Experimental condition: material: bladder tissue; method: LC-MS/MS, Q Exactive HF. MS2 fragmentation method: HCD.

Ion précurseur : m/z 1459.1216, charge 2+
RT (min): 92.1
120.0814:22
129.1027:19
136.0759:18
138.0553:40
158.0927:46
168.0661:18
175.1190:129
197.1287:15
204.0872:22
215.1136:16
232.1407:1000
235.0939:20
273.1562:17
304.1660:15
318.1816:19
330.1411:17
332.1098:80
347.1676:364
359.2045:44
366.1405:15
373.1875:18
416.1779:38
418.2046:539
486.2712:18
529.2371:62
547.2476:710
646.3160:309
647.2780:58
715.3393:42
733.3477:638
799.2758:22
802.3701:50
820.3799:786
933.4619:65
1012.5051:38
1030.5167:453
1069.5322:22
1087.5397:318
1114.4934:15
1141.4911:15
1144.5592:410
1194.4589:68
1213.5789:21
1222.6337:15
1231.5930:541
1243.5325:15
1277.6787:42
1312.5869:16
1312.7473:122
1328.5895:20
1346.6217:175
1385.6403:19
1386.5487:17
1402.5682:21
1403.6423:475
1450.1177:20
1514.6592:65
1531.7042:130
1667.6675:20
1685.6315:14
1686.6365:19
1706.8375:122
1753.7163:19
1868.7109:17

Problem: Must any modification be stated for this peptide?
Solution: Yes, the peptide is modified: oxidation on M1, carbamidomethylation on C2 and carbamidomethylation on C13.

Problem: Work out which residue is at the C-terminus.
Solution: The residue is arginine (R).

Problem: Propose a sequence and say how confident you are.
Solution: M(+15.99)C(+57.02)VGFLSGGVDSC(+57.02)QGDSGGPLSSVEADGR
Match confidence: 99%

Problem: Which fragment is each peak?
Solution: 120.0814 = immonium F | 158.0927 = y1-NH3 | 175.1190 = y1 | 215.1136 = y2-NH3 | 232.1407 = y2 | 304.1660 = VGF internal | 318.1816 = GFL internal | 330.1411 = y3-NH3 | 347.1676 = y3 | 418.2046 = y4 | 529.2371 = y5-H2O | 547.2476 = y5 | 646.3160 = y6 | 715.3393 = y7-H2O | 733.3477 = y7 | 802.3701 = y8-H2O | 820.3799 = y8 | 933.4619 = y9 | 1012.5051 = y10-H2O | 1030.5167 = y10 | 1069.5322 = y11-H2O | 1087.5397 = y11 | 1144.5592 = y12 | 1213.5789 = y13-H2O | 1231.5930 = y13 | 1346.6217 = y14 | 1385.6403 = y15-H2O | 1386.5487 = b13 | 1403.6423 = y15 | 1450.1177 = precursor-H2O++ | 1514.6592 = y16-NH3 | 1531.7042 = y16

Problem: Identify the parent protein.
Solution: Suppressor of tumorigenicity 14 protein (ST14, Q9Y5Y6), residues 789 to 817.